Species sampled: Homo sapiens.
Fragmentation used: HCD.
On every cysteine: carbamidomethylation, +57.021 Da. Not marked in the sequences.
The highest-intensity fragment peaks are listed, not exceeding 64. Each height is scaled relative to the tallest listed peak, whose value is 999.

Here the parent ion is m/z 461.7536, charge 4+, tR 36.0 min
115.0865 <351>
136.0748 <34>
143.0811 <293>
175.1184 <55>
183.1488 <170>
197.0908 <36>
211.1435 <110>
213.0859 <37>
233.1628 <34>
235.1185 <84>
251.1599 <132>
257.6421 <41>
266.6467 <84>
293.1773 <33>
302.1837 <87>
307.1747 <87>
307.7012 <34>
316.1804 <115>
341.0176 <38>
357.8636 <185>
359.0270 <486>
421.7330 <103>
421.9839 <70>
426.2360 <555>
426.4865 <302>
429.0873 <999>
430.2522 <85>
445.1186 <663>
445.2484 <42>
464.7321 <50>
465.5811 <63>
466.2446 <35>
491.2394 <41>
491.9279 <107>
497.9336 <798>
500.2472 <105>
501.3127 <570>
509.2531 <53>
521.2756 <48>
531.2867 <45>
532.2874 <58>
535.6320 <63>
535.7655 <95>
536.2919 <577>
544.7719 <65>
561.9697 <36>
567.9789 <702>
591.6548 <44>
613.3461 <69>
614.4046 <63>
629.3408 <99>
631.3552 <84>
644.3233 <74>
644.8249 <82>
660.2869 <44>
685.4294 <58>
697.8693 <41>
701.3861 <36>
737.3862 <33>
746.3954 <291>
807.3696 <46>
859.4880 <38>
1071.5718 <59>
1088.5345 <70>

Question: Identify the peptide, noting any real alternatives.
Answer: AAPLPHSVPDSSALPTKR
P(correct): 99%

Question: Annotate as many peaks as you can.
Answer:
497.9336: y14^3
567.9789: y16^3
536.2919: y10^2
501.3127: y4
426.2360: y16^4
115.0865: a2
426.4865: y16^4 M+1
143.0811: b2
746.3954: y14^2
357.8636: y10^3
183.1488: int(PL-CO)
251.1599: y4^2
211.1435: int(PL)
629.3408: y12^2
430.2522: y8^2
235.1185: int(PH)
631.3552: int(PLPHSV)
535.6320: y15^3
465.5811: y13^3
1071.5718: y10
685.4294: y6
532.2874: int(PLPHS)
175.1184: y1
591.6548: y17^3
697.8693: y13^2
213.0859: int(PD)
307.7012: y5^2
737.3862: y14-H2O^2